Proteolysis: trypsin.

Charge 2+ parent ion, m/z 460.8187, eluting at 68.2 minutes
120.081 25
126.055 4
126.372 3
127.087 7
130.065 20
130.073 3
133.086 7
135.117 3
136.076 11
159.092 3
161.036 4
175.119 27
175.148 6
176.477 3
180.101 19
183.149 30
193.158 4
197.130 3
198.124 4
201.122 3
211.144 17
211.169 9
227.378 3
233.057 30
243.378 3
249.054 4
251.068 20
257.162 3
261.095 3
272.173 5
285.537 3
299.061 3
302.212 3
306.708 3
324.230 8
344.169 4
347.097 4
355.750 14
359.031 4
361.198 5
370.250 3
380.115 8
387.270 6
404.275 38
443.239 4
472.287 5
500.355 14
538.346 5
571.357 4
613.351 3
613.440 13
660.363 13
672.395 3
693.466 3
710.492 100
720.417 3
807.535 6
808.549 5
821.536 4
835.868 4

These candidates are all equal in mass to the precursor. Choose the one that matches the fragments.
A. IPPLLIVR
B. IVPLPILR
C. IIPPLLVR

A - IPPLLIVR. Matched b and y ion counts: 9 for A, 3 for B and 6 for C.

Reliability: 99%
Fragment ions: 175.119 (y1), 183.149 (a2), 211.144 (b2), 257.162 (y2-NH3), 324.230 (internal-PLL), 355.750 (y6^2), 370.250 (y3-NH3), 387.270 (y3), 404.275 (y7^2), 500.355 (y4), 613.440 (y5), 693.466 (y6-NH3), 710.492 (y6), 807.535 (y7)